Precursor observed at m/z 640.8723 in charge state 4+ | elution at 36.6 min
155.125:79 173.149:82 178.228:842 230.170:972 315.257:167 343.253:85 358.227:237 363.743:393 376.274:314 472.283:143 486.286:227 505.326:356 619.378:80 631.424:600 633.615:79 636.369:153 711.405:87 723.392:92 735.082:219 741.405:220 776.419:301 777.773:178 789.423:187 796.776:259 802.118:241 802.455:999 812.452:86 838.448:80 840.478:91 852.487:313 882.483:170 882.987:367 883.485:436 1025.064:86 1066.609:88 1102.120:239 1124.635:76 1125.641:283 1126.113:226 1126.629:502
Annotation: 230.170: cleaved tag, 358.227: b(1), 376.274: y(1), 486.286: b(3), 505.326: y(4)^2+, 636.369: y(12)^3+, 711.405: y(15)^3+, 723.392: b(6)-H2O, 735.082: y(16)^3+, 741.405: b(6), 776.419: b(13)^2+, 840.478: b(7), 852.487: y(10)-NH3^2+, 1066.609: y(15)^2+, 1102.120: y(16)^2+
Candidate sequences:
1. [TMT6plex]-QAGPASVPLRTEDEFK[TMT6plex]K[TMT6plex] (prob. 99%)
Theoretical neutral mass: 2559.4629 Da; Error: -1.1 ppm; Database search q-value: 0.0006; From protein: Protein disulfide-isomerase A3 (Pdia3, P11598); Residues: 131-147; Protein's organism: Rattus norvegicus; Neutral mass: 2559.460 Da; Order taken from the database: P4-A5, P8-D13, E14-K16

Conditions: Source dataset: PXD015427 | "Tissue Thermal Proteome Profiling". This one is from Rattus norvegicus. Thermal proteome profiling is applied to tissues from animals dosed with the histone deacetylase inhibitor panobinostat, and to whole blood, to map proteome-wide thermal stability and organ-specific target and off-target engagement. Samples heated across a temperature range are multiplexed with TMT10 labels, so each run holds several temperature points. Digestion was done with trypsin. Instrument: Q Exactive; fragmentation: HCD.